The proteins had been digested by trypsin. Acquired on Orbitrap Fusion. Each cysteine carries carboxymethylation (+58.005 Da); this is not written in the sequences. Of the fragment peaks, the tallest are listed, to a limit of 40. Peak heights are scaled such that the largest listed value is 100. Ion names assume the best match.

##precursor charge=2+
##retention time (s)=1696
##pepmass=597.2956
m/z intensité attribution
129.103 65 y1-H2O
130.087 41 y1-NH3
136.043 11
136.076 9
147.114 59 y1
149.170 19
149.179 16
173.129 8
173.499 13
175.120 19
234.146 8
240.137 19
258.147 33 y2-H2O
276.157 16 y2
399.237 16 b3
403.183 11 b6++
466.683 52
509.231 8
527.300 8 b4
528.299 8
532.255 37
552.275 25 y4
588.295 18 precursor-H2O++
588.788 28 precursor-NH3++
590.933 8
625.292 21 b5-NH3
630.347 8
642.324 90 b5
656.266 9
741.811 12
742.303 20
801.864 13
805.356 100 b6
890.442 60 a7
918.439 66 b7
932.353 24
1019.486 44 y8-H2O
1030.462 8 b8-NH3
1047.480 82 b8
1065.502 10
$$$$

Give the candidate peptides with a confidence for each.
RIEQDM(diox)LEK - high, 90%

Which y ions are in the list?
y1, y2 and y4.

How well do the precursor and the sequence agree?
Compared with the calculated m/z (597.2952), the error amounts to +0.7 ppm.